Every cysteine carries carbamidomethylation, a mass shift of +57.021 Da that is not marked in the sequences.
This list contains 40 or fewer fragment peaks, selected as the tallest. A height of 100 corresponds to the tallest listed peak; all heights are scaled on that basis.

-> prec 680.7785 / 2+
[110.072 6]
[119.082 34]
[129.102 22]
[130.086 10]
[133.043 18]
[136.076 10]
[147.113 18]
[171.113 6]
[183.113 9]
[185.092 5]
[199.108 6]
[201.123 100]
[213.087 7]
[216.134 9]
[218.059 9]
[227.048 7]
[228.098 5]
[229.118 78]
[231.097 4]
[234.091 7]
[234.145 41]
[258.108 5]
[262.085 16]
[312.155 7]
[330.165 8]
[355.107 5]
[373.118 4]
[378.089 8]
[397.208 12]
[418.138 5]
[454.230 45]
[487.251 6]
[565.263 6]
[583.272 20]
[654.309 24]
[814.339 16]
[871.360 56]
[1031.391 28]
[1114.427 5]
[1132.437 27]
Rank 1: VETCGCAEGYSK
Probability correct: 0.99
PTMs: only the fixed ones
Calculated mass: 1359.5435 Da
Precursor mass error: -0.8 ppm
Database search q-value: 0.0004
Neutral mass: 1359.542 Da
Ions assigned:
147.11 y1+
234.15 y2+
397.21 y3+
454.23 y4+
583.27 y5+
654.31 y6+
814.34 y7+
871.36 y8+
1031.39 y9+
1132.44 y10+
229.12 b2+
330.17 b3+
129.10 y1-H2O+
130.09 y1-NH3+
216.13 y2-H2O+
565.26 y5-H2O+
1114.43 y10-H2O+
312.16 b3-H2O+
201.12 a2+
213.09 internal ET-H2O
218.06 internal CG
231.10 internal ET
234.09 internal TC-CO
258.11 internal AEG
262.09 internal TC
378.09 internal CGC
418.14 internal GCAE
133.04 C(cam) immonium
136.08 Y immonium

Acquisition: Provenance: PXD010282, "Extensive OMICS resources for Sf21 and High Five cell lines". Organisms in this study: Spodoptera frugiperda and Trichoplusia ni. Sample details: strain: Sf21; material: cells; extract: tryptic peptides, high pH reversed-phase prefractionated; method: MaxQuant Andromeda peak list, HCD FTMS. Protein digestion was performed with trypsin. These are deconvoluted peaks, so an ion of higher charge, the precursor included, can appear at its 1+ m/z.